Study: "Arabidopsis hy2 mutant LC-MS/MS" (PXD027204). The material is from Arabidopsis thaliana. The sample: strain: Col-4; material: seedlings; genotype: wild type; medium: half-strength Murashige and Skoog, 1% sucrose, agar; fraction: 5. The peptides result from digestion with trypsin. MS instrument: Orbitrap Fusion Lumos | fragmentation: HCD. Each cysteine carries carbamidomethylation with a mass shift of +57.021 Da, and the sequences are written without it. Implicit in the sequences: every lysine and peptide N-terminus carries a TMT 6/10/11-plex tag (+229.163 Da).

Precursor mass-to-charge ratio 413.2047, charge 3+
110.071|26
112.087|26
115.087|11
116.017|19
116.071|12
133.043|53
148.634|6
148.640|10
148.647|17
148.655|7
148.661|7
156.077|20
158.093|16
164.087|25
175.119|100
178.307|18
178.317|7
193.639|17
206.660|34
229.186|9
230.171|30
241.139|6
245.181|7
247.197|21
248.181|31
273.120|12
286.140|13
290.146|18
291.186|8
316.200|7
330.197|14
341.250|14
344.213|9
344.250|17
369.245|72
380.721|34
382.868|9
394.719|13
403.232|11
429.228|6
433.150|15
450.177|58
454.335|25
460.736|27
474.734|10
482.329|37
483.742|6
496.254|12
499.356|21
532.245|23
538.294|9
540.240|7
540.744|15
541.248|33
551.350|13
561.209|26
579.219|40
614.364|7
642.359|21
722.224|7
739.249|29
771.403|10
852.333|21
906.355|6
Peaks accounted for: y1 +R = 175.119, y2 +D = 290.146, y3 +C = 450.177, y4 +E = 579.219, y5 +C = 739.249, y6 +L = 852.333, b1^2+ +R = 193.639, b2 +L = 499.356, b3^2+ +C = 330.197, b4^2+ +E = 394.719, b5^2+ +C = 474.734, b6^2+ +D = 532.245, y1-NH3 = 158.093, y2-NH3 = 273.120, y3-NH3 = 433.150, y4-H2O = 561.209, y5-NH3 = 722.224, b2-NH3 = 482.329, b3-NH3 = 642.359, b4-NH3 = 771.403, immonium R-NH3 = 112.087, immonium C(cam) = 133.043, whole tag = 230.171
Assignment: RLCECDR (0.99)
Mods: only the fixed ones | Elemental formula: C45[13C]4H85N16[15N]O16S2 | Mass error: +1.3 ppm | Intensity explained: 48% | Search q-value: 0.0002 | From protein: Glyoxylate/hydroxypyruvate reductase A HPR2 (HPR2, Q9CA90) | Protein positions: 118-124 | Taxon: Arabidopsis thaliana